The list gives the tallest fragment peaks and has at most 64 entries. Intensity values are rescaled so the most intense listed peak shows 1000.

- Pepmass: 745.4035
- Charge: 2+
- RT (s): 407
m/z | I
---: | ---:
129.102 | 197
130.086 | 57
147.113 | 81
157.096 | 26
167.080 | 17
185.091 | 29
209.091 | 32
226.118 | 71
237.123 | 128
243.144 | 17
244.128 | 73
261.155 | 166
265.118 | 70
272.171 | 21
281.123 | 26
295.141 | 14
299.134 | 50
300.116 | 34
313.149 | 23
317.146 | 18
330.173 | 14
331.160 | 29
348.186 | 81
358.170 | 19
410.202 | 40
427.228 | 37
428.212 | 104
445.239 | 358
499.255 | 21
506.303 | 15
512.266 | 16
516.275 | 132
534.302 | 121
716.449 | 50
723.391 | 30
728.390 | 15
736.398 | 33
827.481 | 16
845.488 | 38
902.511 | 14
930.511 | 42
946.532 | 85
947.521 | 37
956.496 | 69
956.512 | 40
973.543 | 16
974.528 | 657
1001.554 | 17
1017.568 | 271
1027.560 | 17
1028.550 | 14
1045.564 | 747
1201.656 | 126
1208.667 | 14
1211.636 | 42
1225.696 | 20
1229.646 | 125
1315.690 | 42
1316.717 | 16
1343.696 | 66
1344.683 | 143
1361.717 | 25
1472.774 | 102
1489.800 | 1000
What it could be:
1. TYLRPITEAPSNK (prob. 99%)
Mods: none
Molecular formula: C66H108N18O21
Backbone bonds with an ion: 8 of 12
Neutral mass: 1488.792 Da
Order not fixed by the main ion series: T1-Y2, L3-R4, P5-T7
Peak annotations:
147.11,y1
261.16,y2
348.19,y3
445.24,y4
516.28,y5
956.51,y9
1225.70,y11
265.12,b2
534.30,b4
845.49,b7
974.53,b8
1045.56,b9
1229.65,b11
1343.70,b12
129.10,y1-H2O
130.09,y1-NH3
243.14,y2-H2O
244.13,y2-NH3
330.17,y3-H2O
331.16,y3-NH3
427.23,y4-H2O
428.21,y4-NH3
499.26,y5-NH3
1208.67,y11-NH3
827.48,b7-H2O
1027.56,b9-H2O
1211.64,b11-H2O
237.12,a2
946.53,a8
1017.57,a9
1201.66,a11
1315.69,a12
736.40,p-H2O++
1489.80,p
157.10,internal-PS-CO
167.08,internal-PS-H2O
185.09,internal-PS
281.12,internal-PSN-H2O
299.13,internal-PSN

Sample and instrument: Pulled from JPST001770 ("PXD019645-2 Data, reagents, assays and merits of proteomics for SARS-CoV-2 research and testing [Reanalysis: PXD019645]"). The study provides deep-scale proteomes of cell lines used in SARS-CoV-2 research (Calu-3, Caco-2, ACE2-transfected A549 and Vero E6) and follows proteome changes in Vero E6 cells on viral infection. It also builds spectral libraries for DIA and PRM assays of SARS-CoV-2 proteins. The protease used was trypsin. For these measurements the instrument was Orbitrap Fusion Lumos.